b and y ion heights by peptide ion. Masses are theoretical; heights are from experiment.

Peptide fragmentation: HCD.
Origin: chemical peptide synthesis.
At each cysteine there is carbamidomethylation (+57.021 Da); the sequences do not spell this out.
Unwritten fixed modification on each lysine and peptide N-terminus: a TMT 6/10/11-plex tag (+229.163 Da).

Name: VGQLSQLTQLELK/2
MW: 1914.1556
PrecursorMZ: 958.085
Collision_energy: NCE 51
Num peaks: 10
329.239 65 b1
376.276 31 y1
386.260 69 b2
489.360 15 y2
514.319 100 b3
618.402 4 y3
627.403 27 b4
714.435 20 b5
842.493 15 b6
955.577 3 b7

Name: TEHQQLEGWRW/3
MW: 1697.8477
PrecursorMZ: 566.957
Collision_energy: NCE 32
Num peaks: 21
205.097 3 y1
299.163 20 b3^2
331.218 4 b1
361.198 5 y2
363.193 73 b4^2
427.222 67 b5^2
460.260 58 b2
483.764 12 b6^2
547.278 14 y3
548.285 10 b7^2
576.796 3 b8^2
597.319 100 b3
604.299 52 y4
620.305 3 y9^2
669.836 2 b9^2
725.378 28 b4
733.342 71 y5
846.426 80 y6
853.437 4 b5
974.484 56 y7
1102.543 12 y8

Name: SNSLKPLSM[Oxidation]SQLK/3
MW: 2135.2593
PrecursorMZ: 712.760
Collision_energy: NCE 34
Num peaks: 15
317.202 12 b1
376.276 42 y1
431.245 8 b2
489.360 29 y2
494.813 100 b5^2
518.277 12 b3
543.340 8 b6^2
599.882 33 b7^2
617.418 17 y3
631.361 17 b4
643.398 25 b8^2
704.450 21 y4
988.619 12 b5
1085.672 25 b6
1148.655 8 y8

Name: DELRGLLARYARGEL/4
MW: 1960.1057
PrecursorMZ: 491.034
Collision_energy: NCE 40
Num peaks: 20
132.102 17 y1
345.197 62 b1
372.216 6 b4^2
400.727 7 b5^2
418.589 14 b9^3
457.269 29 b6^2
458.937 73 y12^3
468.257 17 y8^2
474.240 100 b2
496.632 55 y13^3
513.811 23 b7^2
524.799 17 y9^2
539.646 15 y14^3
545.304 16 y5
549.329 10 b8^2
581.341 9 y10^2
587.324 16 b3
609.851 45 y11^2
708.367 22 y6
744.430 4 b11^2

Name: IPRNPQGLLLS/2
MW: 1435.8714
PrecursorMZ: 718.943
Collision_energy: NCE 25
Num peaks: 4
343.254 50 b1
609.880 67 b9^2
666.422 100 b10^2
1094.632 50 y10

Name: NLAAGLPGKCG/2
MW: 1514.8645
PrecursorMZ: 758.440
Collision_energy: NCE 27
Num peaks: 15
344.213 21 b1
457.297 26 b2
528.334 31 b3
599.371 26 b4
640.908 23 b9^2
650.349 3 y4
656.393 18 b5
720.924 17 b10^2
747.402 100 y5
769.477 68 b6
860.486 7 y6
917.508 29 y7
988.545 23 y8
1059.582 20 y9
1172.666 8 y10

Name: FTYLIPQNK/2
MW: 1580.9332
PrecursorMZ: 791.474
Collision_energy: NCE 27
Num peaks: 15
358.219 1 y4^2
376.276 7 y1
377.239 17 b1
478.286 11 b2
490.319 6 y2
618.377 2 y3
641.350 13 b3
715.430 100 y4
754.434 33 b4
828.514 13 y5
867.518 50 b5
941.598 5 y6
1104.661 3 y7
1205.709 4 y8
1206.672 3 b8

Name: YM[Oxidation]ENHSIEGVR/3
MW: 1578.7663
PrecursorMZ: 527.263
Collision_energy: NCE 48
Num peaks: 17
175.119 100 y1
274.187 6 y2
331.209 91 y3
393.234 85 b1
399.217 10 y7^2
456.238 1 y8^2
460.251 48 y4
460.710 5 b5^2
504.226 2 b6^2
540.269 14 b2
573.336 47 y5
660.367 75 y6
669.312 8 b3
703.335 1 b10^2
783.354 9 b4
797.426 8 y7
911.469 2 y8

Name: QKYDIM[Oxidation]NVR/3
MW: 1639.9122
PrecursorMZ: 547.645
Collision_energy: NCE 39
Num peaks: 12
175.119 38 y1
274.187 2 y2
358.247 11 b2^2
388.230 4 y3
439.779 6 b3^2
497.292 100 b4^2
553.834 25 b5^2
627.352 7 b6^2
642.353 1 y8^2
648.350 4 y5
684.373 5 b7^2
733.908 2 b8^2